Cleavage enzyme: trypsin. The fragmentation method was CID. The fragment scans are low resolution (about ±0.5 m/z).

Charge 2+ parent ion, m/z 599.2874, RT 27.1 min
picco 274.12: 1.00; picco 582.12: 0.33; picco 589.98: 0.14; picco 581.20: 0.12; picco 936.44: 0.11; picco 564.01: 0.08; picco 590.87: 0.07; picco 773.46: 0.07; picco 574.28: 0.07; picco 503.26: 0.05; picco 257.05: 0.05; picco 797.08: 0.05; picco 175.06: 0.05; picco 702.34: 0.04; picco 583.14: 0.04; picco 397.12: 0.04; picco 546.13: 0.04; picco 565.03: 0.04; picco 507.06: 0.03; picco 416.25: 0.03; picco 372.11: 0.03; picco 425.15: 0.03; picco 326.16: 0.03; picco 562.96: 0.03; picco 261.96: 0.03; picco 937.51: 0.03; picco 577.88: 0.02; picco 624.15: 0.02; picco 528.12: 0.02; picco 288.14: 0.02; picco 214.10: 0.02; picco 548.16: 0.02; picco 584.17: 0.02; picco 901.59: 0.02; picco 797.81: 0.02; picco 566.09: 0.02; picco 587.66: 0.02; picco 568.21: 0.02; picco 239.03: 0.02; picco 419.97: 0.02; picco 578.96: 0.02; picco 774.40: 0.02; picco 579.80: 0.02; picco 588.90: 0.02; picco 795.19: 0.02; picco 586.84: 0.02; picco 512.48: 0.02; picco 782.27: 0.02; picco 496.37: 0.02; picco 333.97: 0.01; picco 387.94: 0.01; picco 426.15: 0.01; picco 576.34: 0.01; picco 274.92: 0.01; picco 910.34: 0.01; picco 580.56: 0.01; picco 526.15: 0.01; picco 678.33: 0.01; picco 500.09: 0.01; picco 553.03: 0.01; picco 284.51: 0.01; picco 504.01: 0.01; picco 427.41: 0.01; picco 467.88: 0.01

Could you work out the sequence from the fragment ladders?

With m/z 599.2874 and charge 2+, the precursor has a neutral mass of 1196.560 Da.

y series, C-terminal end first, starting from the mass of water plus a proton (19.018):
y1 175.06: +156.04 = R
y2 288.14: +113.08 = L/I
y3 416.25: +128.11 = K/Q
y4 503.26: +87.01 = S
y5 574.28: +71.02 = A
y6 702.34: +128.06 = K/Q
y7 773.46: +71.12 = A
y8 936.44: +162.98 = Y
The gap from the last y ion to the whole peptide (MH+) is 261.13, which corresponds to possibly C(+57.02) + T, or F + N, or M(+15.99) + N

b series (read from the N-terminus; start 1.007, a proton):
b2 261.96: +260.95 = possibly C(+57.02) + T, or F + N, or M(+15.99) + N
b3 425.15: +163.19 = Y
b5 624.15: +199.00 = possibly A + K/Q

So far the sequence reads [260.95]YA(K/Q)AS(K/Q)LR, with masses in place of the unread parts. Mass does not tell L from I, so L stands for either.

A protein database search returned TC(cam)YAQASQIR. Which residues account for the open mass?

TC(cam) accounts for the 260.95 gap (calc. 261.078).
Total: 1196.561 Da calculated, 1196.560 Da from the precursor.

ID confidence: 0.99
Fragment matches:
| m/z | ion |
|---|---|
| 175.06 | y1 |
| 288.14 | y2 |
| 416.25 | y3 |
| 503.26 | y4 |
| 574.28 | y5 |
| 702.34 | y6 |
| 773.46 | y7 |
| 936.44 | y8 |
| 261.96 | b2 |
| 425.15 | b3 |
| 624.15 | b5 |
| 397.12 | a3 |
| 589.98 | prec-H2O(2+) |
| 774.40 | y7 13C |
| 937.51 | y8 13C |